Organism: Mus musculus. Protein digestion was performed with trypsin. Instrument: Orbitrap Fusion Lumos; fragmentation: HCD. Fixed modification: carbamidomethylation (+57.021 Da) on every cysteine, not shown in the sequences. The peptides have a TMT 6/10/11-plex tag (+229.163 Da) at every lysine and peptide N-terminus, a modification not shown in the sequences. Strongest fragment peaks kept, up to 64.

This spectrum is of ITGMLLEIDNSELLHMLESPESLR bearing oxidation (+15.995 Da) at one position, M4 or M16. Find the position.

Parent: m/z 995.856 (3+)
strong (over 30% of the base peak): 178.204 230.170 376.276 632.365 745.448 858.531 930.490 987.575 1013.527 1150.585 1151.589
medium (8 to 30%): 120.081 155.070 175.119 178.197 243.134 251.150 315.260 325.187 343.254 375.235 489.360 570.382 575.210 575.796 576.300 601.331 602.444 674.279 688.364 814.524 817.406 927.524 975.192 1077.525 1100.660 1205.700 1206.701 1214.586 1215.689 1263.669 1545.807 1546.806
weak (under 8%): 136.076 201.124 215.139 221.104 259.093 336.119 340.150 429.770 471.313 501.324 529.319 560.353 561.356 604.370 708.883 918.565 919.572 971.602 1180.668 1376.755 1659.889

The modification is on M16: ITGMLLEIDNSELLHM(ox)LESPESLR. The site that agrees with b4 at 632.365, b5 at 745.448 and b7 at 987.575 is M16 and not M4.

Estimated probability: 99%
Fragment annotation: {"175.119": "y1", "230.170": "whole tag", "315.260": "a1", "343.254": "b1", "375.235": "y3", "501.324": "b3", "601.331": "y5", "604.370": "a4", "632.365": "b4", "688.364": "y6", "745.448": "b5", "817.406": "y7", "858.531": "b6", "930.490": "y8", "987.575": "b7", "1013.527": "y9-CH4SO", "1077.525": "y9", "1100.660": "b8", "1150.585": "y10-CH4SO", "1151.589": "y10-CH4SO isotope", "1214.586": "y10", "1215.689": "b9", "1263.669": "y11-CH4SO", "1376.755": "y12-CH4SO", "1545.807": "b12", "1546.806": "b12 isotope"}